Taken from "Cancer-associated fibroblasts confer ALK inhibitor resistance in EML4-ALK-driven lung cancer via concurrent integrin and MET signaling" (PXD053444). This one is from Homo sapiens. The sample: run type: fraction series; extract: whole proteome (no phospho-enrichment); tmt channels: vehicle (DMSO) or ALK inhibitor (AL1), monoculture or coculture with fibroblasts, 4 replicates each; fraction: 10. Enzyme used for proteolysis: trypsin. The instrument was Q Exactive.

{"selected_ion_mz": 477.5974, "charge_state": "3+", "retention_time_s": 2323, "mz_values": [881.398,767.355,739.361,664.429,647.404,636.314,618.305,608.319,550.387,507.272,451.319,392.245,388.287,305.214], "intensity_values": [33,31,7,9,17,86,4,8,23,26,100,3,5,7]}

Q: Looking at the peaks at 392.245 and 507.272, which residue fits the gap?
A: Subtraction gives 115.027, which matches the residue mass of aspartate (D) (115.027).

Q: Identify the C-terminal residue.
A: Lysine, written K.

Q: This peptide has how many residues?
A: Residue count: 7.

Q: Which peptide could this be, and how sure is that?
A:
1. (+304.21)-SDEMNVK(+304.21) (0.99)

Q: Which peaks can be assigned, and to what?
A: 305.21 [tag ion]; 392.25 [b1+]; 451.32 [y1+]; 507.27 [b2+]; 550.39 [y2+]; 608.32 [a3+]; 618.31 [b3-H2O+]; 636.31 [b3+]; 647.40 [y3-NH3+]; 664.43 [y3+]; 739.36 [a4+]; 767.36 [b4+]; 881.40 [b5+]

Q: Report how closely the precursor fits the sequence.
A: The deviation from the calculated m/z of 477.5983 is -2.0 ppm.

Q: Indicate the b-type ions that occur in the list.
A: b1, b2, b3, b4 and b5.